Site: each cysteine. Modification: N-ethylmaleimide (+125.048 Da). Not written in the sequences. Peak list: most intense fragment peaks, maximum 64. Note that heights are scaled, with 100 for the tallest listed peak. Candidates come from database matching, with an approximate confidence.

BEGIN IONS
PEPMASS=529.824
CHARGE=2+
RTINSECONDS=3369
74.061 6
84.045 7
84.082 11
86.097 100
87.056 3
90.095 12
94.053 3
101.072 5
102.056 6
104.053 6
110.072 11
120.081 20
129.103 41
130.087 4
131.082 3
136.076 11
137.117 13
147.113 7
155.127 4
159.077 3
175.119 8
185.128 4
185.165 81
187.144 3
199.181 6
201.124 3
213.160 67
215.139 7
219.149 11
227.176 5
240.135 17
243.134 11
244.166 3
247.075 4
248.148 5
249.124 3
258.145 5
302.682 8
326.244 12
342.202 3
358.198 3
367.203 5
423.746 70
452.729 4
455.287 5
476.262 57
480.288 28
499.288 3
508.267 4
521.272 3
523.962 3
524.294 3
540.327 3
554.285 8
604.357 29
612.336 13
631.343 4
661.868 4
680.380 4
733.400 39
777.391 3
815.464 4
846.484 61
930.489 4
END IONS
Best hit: VIIEKPFGR
Reliability: firm
Alternative assignments: none in contention
Mods: none
Calculated monoisotopic mass: 1057.6284 Da
Bonds covered: 6 of 8
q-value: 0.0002
Organism: Drosophila melanogaster
Neutral mass: 1057.633 Da
Order taken from the database: P6-G8
Labelled peaks: 84.05 (imm E-H2O), 84.08 (imm K-NH3), 86.10 (imm L/I), 102.06 (imm E), 120.08 (imm F), 175.12 (y1), 185.17 (a2), 199.18 (II-CO internal), 213.16 (b2), 215.14 (IE-CO internal), 227.18 (II internal), 240.14 (EK-H2O internal), 243.13 (IE internal), 258.15 (EK internal), 302.68 (y5^2), 326.24 (b3), 358.20 (y6-H2O^2), 367.20 (y6^2), 423.75 (y7^2), 455.29 (b4), 476.26 (y4), 480.29 (y8^2), 604.36 (y5), 733.40 (y6), 846.48 (y7)

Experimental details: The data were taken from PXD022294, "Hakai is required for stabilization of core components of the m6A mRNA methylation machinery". The material is from Drosophila melanogaster. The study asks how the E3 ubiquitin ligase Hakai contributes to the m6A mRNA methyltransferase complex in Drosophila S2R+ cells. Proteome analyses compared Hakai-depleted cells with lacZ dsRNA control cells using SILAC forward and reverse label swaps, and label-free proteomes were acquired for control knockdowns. Recorded for this sample: strain: S2R+; material: cells; silac mix: Hakai knockdown (heavy) vs lacZ control knockdown (light), forward. The proteins were cleaved with trypsin. Fragment spectra were generated by HCD and measured on Q Exactive Plus.